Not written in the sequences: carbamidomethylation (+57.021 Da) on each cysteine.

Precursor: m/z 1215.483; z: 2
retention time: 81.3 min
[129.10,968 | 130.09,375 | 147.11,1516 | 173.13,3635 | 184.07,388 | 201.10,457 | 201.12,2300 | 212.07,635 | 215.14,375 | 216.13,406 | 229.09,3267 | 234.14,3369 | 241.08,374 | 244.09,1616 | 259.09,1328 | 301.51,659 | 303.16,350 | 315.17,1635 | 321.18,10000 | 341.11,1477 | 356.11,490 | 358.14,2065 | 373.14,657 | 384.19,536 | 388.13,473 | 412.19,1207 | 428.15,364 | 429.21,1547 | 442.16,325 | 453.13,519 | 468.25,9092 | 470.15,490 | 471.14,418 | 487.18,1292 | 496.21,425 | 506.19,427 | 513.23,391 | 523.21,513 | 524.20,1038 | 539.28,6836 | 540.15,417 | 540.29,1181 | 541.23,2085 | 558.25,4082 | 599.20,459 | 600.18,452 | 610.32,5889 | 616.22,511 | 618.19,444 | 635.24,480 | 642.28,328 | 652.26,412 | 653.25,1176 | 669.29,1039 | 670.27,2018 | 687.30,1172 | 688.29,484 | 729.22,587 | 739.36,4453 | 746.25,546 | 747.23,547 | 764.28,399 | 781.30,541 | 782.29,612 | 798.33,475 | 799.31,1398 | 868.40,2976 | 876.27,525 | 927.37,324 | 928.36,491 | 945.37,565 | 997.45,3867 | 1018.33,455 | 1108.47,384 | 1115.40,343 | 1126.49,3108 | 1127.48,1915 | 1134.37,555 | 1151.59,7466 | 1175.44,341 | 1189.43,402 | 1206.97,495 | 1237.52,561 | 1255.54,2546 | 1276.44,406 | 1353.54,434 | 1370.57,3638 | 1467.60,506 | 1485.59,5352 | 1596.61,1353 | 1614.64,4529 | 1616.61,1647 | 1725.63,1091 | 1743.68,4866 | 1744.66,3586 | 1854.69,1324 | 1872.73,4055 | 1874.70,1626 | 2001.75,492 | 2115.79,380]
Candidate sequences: {"SLNNEEEEDDEEEEEAAFSSK": 0.99}
Molecular formula: C97H144N24O49
Backbone bonds with an ion: 19 of 20
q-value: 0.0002
Protein: AT-rich interaction domain 1A (ARID1A, A0A8V0YQD7)
Location: 1765-1785
Species: Gallus gallus
Stretches of unproven order: S1-L2
Matched peaks: y3 at 321.18; y4 at 468.25; y5 at 539.28; y6 at 610.32; y13 at 1485.59; y15 at 1743.68; y14 at 1614.64; y7 at 739.36; b5 at 558.25; y16 at 1872.73; y9 at 997.45; y12 at 1370.57; a2 at 173.13; y2 at 234.14; internal NN at 229.09; y10 at 1126.49; y8 at 868.40; y11 at 1255.54; b2 at 201.12; b5-NH3 at 541.23; internal NNE at 358.14; b6-NH3 at 670.27; b3 at 315.17; internal NE at 244.09; b4 at 429.21; y1 at 147.11; b7-NH3 at 799.31; y14-H2O at 1596.61; internal EE at 259.09; y16-H2O at 1854.69; internal NNEE at 487.18; b4-NH3 at 412.19; b6 at 687.30; b6-H2O at 669.29; y1-H2O at 129.10; internal NEE at 373.14; y11-H2O at 1237.52; p-NH3 2+ at 1206.97; y17 at 2001.75; b8-NH3 at 928.36; b7-H2O at 798.33; internal EEE at 388.13; internal NN-CO at 201.10; y12-NH3 at 1353.54; y2-H2O at 216.13; y10-H2O at 1108.47; y18 at 2115.79; y1-NH3 at 130.09; internal EE-H2O at 241.08; y3-H2O at 303.16; b10 at 1175.44; b8-H2O at 927.37

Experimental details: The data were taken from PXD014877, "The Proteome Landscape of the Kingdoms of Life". Sample conditions: organism: Gallus gallus; fraction: high-pH fraction 7. The proteins were cleaved with trypsin. Which instrument and fragmentation? Q Exactive and HCD.